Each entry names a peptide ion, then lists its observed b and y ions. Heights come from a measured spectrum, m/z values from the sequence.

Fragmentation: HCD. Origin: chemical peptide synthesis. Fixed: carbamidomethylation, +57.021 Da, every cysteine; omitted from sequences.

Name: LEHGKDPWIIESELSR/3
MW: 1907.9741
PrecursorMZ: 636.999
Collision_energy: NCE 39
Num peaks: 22
175.1190 38 y1
243.1339 25 b2
262.1510 13 y2
375.2350 29 y3
380.1928 25 b3
389.1981 4 b7^2
437.2143 9 b4
482.2378 12 b8^2
504.2776 10 y4
538.7798 3 b9^2
565.3093 9 b5
591.3097 80 y5
680.3362 20 b6
720.3522 87 y6
765.4016 2 y13^2
777.3890 5 b7
833.4363 100 y7
946.5204 31 y8
963.4683 10 b8
1076.5524 4 b9
1132.5997 3 y9
1229.6525 7 y10

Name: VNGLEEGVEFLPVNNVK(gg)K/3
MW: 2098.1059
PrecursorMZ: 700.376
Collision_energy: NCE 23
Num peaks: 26
147.1128 4 y1
214.1186 12 b2
271.1401 7 b3
384.2242 5 b4
389.2507 4 y2
456.7667 68 y7^2
513.3087 6 y8^2
602.3621 3 y4
651.3643 4 y10^2
699.3308 5 b7
716.4050 13 y5
729.4092 8 y12^2
793.9305 7 y13^2
798.3992 5 b8
815.4734 5 y6
858.4518 21 y14^2
912.5261 100 y7
914.9938 5 y15^2
927.4418 21 b9
943.5045 27 y16^2
1000.5260 11 y17^2
1025.6102 4 y8
1074.5103 27 b10
1172.6786 3 y9
1187.5942 8 b11
1301.7212 3 y10

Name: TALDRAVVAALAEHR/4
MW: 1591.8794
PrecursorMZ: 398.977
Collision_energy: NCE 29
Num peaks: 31
156.5926 8 y2^2
173.0921 47 b2
175.1190 28 y1
221.1139 3 y3^2
256.6324 25 y4^2
312.1779 63 y2
313.1745 47 y5^2
314.6743 3 b6^2
348.6930 20 y6^2
364.2085 5 b7^2
384.2116 16 y7^2
398.2352 2 y11^3
413.7427 5 b8^2
433.7458 4 y8^2
436.5775 5 y12^3
441.2205 42 y3
449.2613 4 b9^2
474.2722 16 y13^3
497.9512 7 y14^3
512.2576 100 y4
541.3218 3 b11^2
557.3042 1 b5
625.3416 34 y5
628.3413 4 b6
696.3787 22 y6
727.4097 6 b7
767.4158 15 y7
826.4781 3 b8
866.4843 2 y8
897.5153 3 b9
968.5524 3 b10

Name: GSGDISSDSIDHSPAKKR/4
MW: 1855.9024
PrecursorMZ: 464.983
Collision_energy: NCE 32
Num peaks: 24
145.0608 24 b2
175.1190 11 y1
303.2139 4 y2
317.1092 8 b4
343.7190 3 y6^2
380.2158 4 y10^3
412.2485 22 y7^2
418.5581 2 y11^3
430.1932 1 b5
431.3089 3 y3
447.5688 7 y12^3
469.7620 23 y8^2
476.5794 12 y13^3
514.2741 1 y14^3
526.3040 12 y9^2
569.8200 34 y10^2
599.3987 27 y5
627.3335 35 y11^2
670.8495 51 y12^2
686.4308 17 y6
714.3655 100 y13^2
770.9075 11 y14^2
823.4897 11 y7
938.5167 7 y8